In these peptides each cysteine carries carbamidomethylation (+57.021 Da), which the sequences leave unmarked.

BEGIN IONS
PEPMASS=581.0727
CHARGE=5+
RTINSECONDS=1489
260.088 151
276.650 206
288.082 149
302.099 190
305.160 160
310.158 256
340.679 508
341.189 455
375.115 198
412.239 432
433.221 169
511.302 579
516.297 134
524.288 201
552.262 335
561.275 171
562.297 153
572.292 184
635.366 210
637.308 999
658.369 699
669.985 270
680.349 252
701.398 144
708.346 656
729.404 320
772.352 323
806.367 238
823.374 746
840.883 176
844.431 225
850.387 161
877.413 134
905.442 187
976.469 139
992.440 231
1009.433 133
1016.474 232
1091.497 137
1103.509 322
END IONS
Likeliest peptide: FREFGADADLVHPDEVSGDDAFVAHGK [99%]
PTMs: none | Molecular formula: C128H185N35O43 | Theoretical neutral mass: 2900.3365 Da | Precursor mass error: -3.2 ppm | Intensity explained: 67% | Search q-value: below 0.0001 | Precursor neutral mass: 2900.327 Da | Order not fixed by the main ion series: F1-E3, F4-G5, L10-V11, P13-E15, G18-D19, V23-A24, H25-K27
Assignments: 260.088 [int SGD], 288.082 [int GDD], 302.099 [int DAD], 341.189 [y3], 375.115 [int SGDD], 433.221 [b3], 511.302 [y5], 552.262 [y11^2+], 637.308 [b5], 658.369 [y6], 669.985 [y19^3+], 680.349 [a6], 708.346 [b6], 729.404 [y7], 772.352 [y15^2+], 823.374 [b7], 840.883 [y16^2+], 844.431 [y8], 850.387 [b15^2+], 1009.433 [b9], 1016.474 [y10], 1103.509 [y11]

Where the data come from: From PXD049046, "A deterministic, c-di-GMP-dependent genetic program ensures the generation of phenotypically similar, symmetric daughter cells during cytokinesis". Taxon: Myxococcus xanthus. Sample details: material: cells; treatment: biotin 100 µM and cephalexin 35 µg/ml; time: 4 h; medium: 1% CTT liquid medium; extract: streptavidin enrichment of biotinylated proteins, on-bead tryptic digest. Proteins were cut into peptides with trypsin. Instrument = Orbitrap Exploris 480; fragmentation = HCD.